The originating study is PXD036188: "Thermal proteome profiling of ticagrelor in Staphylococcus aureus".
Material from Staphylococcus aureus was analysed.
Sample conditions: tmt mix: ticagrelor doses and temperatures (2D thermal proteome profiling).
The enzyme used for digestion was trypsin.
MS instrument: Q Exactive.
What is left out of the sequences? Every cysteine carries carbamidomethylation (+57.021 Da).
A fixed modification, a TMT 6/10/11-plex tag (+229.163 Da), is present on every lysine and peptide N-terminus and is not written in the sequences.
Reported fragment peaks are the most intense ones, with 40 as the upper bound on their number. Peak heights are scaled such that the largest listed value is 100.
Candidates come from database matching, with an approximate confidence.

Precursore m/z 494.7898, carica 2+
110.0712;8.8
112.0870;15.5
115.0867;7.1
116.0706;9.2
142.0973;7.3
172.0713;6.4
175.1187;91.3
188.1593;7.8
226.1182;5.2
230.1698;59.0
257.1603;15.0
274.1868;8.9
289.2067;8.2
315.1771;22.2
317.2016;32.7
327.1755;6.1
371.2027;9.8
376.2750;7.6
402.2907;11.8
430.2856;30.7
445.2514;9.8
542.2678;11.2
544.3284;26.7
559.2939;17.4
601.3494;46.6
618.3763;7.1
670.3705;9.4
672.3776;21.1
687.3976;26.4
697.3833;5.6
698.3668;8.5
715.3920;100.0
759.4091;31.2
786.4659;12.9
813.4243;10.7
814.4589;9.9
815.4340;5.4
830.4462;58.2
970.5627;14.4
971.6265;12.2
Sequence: SINGNVR (very strong, 99%)
PTMs: only the fixed ones
Precursor error: -1.4 ppm
Bonds covered: 6 of 6
Precursor neutral mass: 987.565 Da
Order not fixed by the main ion series: none
Annotated peaks:
m/z 175.1187: y1 +R
m/z 274.1868: y2 +V
m/z 445.2514: y4 +GN
m/z 559.2939: y5 +N
m/z 672.3776: y6 +I
m/z 317.2016: b1 +S
m/z 430.2856: b2 +I
m/z 544.3284: b3 +N
m/z 601.3494: b4 +G
m/z 715.3920: b5 +N
m/z 814.4589: b6 +V
m/z 257.1603: y2-NH3
m/z 371.2027: y3-NH3
m/z 542.2678: y5-NH3
m/z 697.3833: b5-H2O
m/z 698.3668: b5-NH3
m/z 289.2067: a1
m/z 402.2907: a2
m/z 687.3976: a5
m/z 786.4659: a6
m/z 172.0713: internal-NG
m/z 112.0870: imm. R-NH3
m/z 230.1698: whole tag